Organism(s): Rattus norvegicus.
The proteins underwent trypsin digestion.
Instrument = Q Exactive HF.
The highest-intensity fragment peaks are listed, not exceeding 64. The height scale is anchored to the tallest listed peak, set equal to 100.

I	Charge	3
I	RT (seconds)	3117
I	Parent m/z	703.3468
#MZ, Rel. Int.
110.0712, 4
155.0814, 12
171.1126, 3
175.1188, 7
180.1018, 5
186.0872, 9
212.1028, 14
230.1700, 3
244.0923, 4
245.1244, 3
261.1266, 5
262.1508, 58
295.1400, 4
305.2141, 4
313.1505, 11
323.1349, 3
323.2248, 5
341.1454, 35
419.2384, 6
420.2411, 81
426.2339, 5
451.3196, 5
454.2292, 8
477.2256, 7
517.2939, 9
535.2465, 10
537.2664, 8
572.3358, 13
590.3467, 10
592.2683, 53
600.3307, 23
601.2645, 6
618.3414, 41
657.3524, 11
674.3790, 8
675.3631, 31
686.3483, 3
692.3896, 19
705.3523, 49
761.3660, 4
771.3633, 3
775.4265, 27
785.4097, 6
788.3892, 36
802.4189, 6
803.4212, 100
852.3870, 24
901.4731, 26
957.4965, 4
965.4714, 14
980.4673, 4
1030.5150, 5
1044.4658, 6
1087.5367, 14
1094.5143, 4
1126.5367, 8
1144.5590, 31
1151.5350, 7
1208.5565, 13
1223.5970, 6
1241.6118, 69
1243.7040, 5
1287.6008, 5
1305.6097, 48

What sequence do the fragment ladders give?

The uncharged mass of the precursor at m/z 703.3468 (3+) is 2107.019 Da.

From the C-terminus, the y series, with water plus one proton (19.018) as its origin:
y1 175.1188: +156.1010 = R
y2 262.1508: +87.0320 = S
y(n) 535.2465: +273.0957 = a gap (could be C(+57.02) + L/I, or S + W, in either order)
y(n) 592.2683: +57.0218 = G
y(n) 705.3523: +113.0840 = L/I
y(n) 852.3870: +147.0347 = M(+15.99)
y(n) 965.4714: +113.0844 = L/I
y(n) 1094.5143: +129.0429 = E
y(n) 1151.5350: +57.0207 = G
y(n) 1208.5565: +57.0215 = G
y(n) 1305.6097: +97.0532 = P
Delta (MH+ - last y): 802.42 = a gap, not read here

b ladder from the N-terminus, baseline proton = 1.007:
b1 420.2411: +419.2338 = D with the terminal +304.21
b2 517.2939: +97.0528 = P
b3 618.3414: +101.0475 = T
b4 675.3631: +57.0217 = G
b5 803.4212: +128.0581 = Q
b7 957.4965: +154.0753 = a gap (could be G + P, in either order)

From these steps alone: (tmtpro)-DPTGQPGGELM(ox)LG{273.0957}SR. Each L may be isoleucine.

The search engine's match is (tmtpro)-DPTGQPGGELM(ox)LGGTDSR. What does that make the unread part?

GTD weighs 273.096, for the gap of 273.0957.
The whole peptide comes to 2107.018 Da, against 2107.019 measured.

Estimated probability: 99%
Annotation:
- 155.0814: int. PG
- 171.1126: int. LG
- 175.1188: y1
- 186.0872: int. GQ
- 212.1028: int. PGG
- 244.0923: int. GGE
- 245.1244: y2-NH3
- 261.1266: int. LM(ox)
- 262.1508: y2
- 305.2141: whole tag
- 341.1454: int. PGGE
- 420.2411: b1
- 454.2292: int. PGGEL
- 517.2939: b2
- 535.2465: y5
- 590.3467: a3
- 592.2683: y6
- 600.3307: b3-H2O
- 601.2645: int. PGGELM(ox)
- 618.3414: b3
- 657.3524: b4-H2O
- 675.3631: b4
- 705.3523: y7
- 775.4265: a5
- 785.4097: b5-H2O
- 788.3892: y8-CH4SO
- 803.4212: b5
- 852.3870: y8
- 901.4731: y9-CH4SO
- 957.4965: b7
- 965.4714: y9
- 1030.5150: y10-CH4SO
- 1087.5367: y11-CH4SO
- 1094.5143: y10
- 1126.5367: b9-NH3
- 1144.5590: y12-CH4SO
- 1151.5350: y11
- 1208.5565: y12
- 1241.6118: y13-CH4SO
- 1287.6008: y13-H2O
- 1305.6097: y13